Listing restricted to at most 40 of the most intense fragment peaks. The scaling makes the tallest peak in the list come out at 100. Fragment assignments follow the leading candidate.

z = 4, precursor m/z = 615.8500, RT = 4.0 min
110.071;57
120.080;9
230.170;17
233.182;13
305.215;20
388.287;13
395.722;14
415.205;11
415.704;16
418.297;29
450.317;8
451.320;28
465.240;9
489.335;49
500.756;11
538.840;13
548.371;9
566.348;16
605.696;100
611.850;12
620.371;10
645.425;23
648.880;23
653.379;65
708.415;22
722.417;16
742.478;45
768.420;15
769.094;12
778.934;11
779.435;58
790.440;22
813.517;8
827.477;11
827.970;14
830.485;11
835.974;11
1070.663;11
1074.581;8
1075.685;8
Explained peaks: Imm-H at 110.071; Imm-F at 120.080; whole tag at 305.215; y4^2+ at 395.722; y1 at 451.320; b5^2+ at 538.840; y2 at 566.348; b6-NH3^2+ at 611.850; b6^2+ at 620.371; b7^2+ at 648.880; y3 at 653.379; b8^2+ at 722.417; b9^2+ at 779.435; y4 at 790.440; b10-NH3^2+ at 827.477; b10^2+ at 835.974
Putative peptide: (+304.21)-K(+304.21)GPQGYGFNLHSDK(+304.21)
Reliability: very strong
PTMs: a TMTpro tag on the N-terminus, a TMTpro tag on K1 and a TMTpro tag on K14
Share of listed intensity explained: 45%
Bonds covered: 9 of 13
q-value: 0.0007
Protein: Na(+)/H(+) exchange regulatory cofactor NHE-RF2 (NHERF2, Q15599)
Location: 156-169

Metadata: Material from Homo sapiens was analysed. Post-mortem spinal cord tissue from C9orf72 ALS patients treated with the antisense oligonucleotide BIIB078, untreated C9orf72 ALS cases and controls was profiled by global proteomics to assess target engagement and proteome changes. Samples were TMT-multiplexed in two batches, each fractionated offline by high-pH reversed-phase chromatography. The proteins had been digested by trypsin. Peptides were fragmented with HCD and the spectra were recorded on Orbitrap Astral.